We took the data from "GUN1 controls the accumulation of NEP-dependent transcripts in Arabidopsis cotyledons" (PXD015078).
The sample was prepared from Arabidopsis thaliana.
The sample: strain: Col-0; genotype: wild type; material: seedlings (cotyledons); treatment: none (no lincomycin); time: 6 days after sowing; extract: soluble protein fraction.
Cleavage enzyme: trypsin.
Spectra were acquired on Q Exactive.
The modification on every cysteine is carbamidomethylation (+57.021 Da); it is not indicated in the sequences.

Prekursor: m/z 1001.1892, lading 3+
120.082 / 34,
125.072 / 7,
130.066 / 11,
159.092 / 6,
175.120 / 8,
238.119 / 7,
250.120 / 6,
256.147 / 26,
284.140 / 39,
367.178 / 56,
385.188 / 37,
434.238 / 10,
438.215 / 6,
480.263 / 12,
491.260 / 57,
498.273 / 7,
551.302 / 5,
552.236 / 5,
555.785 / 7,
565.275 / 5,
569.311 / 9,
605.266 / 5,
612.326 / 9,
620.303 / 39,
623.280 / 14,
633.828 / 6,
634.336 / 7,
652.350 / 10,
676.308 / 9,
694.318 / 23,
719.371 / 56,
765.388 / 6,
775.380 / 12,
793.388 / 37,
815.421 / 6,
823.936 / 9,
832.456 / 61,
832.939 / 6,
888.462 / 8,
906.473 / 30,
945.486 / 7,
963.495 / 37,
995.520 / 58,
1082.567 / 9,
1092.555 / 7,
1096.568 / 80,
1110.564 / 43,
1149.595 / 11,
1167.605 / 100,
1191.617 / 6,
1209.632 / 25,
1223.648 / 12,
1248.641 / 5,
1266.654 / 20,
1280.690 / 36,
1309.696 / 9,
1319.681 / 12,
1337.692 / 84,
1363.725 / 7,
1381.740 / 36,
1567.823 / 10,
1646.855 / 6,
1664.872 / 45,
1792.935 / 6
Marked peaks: 120.082: imm. F | 159.092: imm. W | 175.120: y1 | 256.147: internal-PW-CO | 284.140: internal-PW | 367.178: internal-PWT-H2O | 385.188: internal-PWT | 434.238: y4 | 491.260: y5 | 498.273: internal-PWTI | 555.785: b11(2+) | 569.311: internal-PWTIA | 605.266: b6-H2O | 620.303: y6 | 623.280: b6 | 633.828: b13(2+) | 676.308: b7-H2O | 694.318: b7 | 719.371: y7 | 765.388: a8 | 775.380: b8-H2O | 793.388: b8 | 823.936: y15-H2O(2+) | 832.456: y8 | 832.939: y15(2+) | 888.462: b9-H2O | 906.473: b9 | 945.486: b10-H2O | 963.495: b10 | 995.520: y9 | 1082.567: a11 | 1092.555: b11-H2O | 1096.568: y10 | 1110.564: b11 | 1149.595: y11-H2O | 1167.605: y11 | 1209.632: b12 | 1248.641: b13-H2O | 1266.654: b13 | 1280.690: y12 | 1309.696: a14 | 1319.681: b14-H2O | 1337.692: b14 | 1363.725: y13-H2O | 1381.740: y13 | 1567.823: y14 | 1646.855: y15-H2O | 1664.872: y15 | 1792.935: y17
ID: EVGEHAAVLGFVGAPWTIATYIVEGGTTR 99%
Chemical formula: C137H209N35O41; Calculated mass: 3000.5345 Da; Intensity explained: 92%